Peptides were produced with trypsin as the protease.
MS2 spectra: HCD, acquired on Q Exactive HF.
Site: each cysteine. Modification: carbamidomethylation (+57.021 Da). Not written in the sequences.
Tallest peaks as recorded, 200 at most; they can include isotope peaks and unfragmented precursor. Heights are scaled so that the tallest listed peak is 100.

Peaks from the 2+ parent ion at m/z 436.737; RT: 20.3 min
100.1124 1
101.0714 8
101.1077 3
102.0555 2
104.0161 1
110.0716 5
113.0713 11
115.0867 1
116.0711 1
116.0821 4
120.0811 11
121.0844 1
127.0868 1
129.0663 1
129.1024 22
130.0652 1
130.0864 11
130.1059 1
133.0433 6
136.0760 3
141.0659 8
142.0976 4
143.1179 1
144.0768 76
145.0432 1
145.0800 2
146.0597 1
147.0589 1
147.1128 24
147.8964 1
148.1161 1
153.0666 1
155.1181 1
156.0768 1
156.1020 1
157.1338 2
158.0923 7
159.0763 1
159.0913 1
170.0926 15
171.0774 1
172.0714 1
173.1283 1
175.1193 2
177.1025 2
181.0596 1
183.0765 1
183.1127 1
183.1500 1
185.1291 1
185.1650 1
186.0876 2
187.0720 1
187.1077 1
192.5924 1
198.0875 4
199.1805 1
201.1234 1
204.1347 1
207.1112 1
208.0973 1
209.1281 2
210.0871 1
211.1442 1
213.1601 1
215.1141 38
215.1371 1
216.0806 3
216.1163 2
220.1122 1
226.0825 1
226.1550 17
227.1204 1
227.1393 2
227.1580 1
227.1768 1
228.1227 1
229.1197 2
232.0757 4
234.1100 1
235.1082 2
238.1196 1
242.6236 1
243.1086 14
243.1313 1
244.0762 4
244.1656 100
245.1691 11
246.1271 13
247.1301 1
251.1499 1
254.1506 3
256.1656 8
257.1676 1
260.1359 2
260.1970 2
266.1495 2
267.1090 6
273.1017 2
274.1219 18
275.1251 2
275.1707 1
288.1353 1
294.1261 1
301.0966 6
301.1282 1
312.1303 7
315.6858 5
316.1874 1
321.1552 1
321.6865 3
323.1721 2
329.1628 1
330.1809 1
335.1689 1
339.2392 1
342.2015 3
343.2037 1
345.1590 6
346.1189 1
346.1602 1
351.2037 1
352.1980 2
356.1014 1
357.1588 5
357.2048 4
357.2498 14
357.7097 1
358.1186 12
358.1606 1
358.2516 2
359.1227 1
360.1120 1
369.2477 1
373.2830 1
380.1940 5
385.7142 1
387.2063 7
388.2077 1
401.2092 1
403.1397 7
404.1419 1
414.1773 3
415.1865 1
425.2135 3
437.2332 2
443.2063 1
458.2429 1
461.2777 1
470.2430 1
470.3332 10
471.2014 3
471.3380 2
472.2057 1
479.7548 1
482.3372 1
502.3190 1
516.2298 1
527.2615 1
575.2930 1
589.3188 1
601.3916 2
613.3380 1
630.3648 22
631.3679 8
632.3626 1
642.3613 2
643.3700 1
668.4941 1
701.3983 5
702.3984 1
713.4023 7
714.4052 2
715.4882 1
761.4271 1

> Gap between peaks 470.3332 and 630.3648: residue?
With a residue mass of 160.0306, cysteine (C) with carbamidomethylation matches the gap of 160.0316.

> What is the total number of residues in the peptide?
8 amino acid residues.

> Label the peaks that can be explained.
{"101.1077": "immonium K", "129.1024": "y1-H2O", "130.0864": "y1-NH3", "130.1059": "y1-H2O 13C", "133.0433": "immonium C(cam)", "144.0768": "a2", "145.0800": "a2 13C", "147.1128": "y1", "148.1161": "y1 13C", "172.0714": "b2", "215.1141": "a3", "216.1163": "a3 13C", "226.0825": "b3-NH3", "243.1086": "b3", "260.1970": "y2", "315.6858": "y5(2+)", "316.1874": "y5(2+) 13C", "339.2392": "y3-H2O", "345.1590": "int(ACI)", "346.1189": "int(NAC)", "346.1602": "int(ACI) 13C", "351.2037": "y6(2+)", "357.2498": "y3", "403.1397": "b4", "404.1419": "b4 13C", "470.3332": "y4", "471.3380": "y4 13C", "613.3380": "y5-NH3", "630.3648": "y5", "631.3679": "y5 13C", "701.3983": "y6", "702.3984": "y6 13C"}

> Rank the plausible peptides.
GNACIPLK 99%

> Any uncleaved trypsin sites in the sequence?
None were missed.

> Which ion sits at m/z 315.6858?
The signal at m/z 315.6858 corresponds to y5(2+), namely the last 5 residues (CIPLK), charge 2+.

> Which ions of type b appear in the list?
b2, b3 and b4.